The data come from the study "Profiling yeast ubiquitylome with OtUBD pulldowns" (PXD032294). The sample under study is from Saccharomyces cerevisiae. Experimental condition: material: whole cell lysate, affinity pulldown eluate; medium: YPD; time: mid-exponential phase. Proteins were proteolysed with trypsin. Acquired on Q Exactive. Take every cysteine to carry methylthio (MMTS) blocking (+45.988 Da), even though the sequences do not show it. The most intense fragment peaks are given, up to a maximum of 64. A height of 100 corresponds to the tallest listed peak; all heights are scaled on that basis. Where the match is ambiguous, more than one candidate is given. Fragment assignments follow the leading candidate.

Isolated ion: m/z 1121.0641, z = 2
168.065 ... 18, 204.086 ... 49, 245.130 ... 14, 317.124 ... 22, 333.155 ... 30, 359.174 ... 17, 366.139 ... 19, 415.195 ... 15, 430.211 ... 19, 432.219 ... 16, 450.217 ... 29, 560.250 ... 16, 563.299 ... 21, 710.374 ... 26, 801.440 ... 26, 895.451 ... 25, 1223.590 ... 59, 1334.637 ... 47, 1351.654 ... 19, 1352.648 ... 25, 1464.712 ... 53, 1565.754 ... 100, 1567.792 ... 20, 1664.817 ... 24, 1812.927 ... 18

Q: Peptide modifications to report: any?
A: No, there is none to report.

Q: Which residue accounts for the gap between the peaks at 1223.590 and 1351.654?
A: The spacing comes out at 128.064. That corresponds to glutamine (Q), residue mass 128.059.

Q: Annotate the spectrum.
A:
mz,ion
450.217,y4
563.299,y5 +I
710.374,y6 +F
895.451,y8 +NA
1223.590,y11 +NDV
1351.654,y12 +Q
1464.712,y13 +I
1565.754,y14 +T
1664.817,y15 +V
245.130,b2 +LM
359.174,b3 +N
430.211,b4 +A
1334.637,y12-NH3
560.250,b5-NH3
317.124,int(MNA)
333.155,int(NAF)
1352.648,y12 isotope

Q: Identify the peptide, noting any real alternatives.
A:
1. LMNAFVTIQNDVNAFIDSTK: very strong, 99%

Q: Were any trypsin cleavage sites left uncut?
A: The peptide contains none.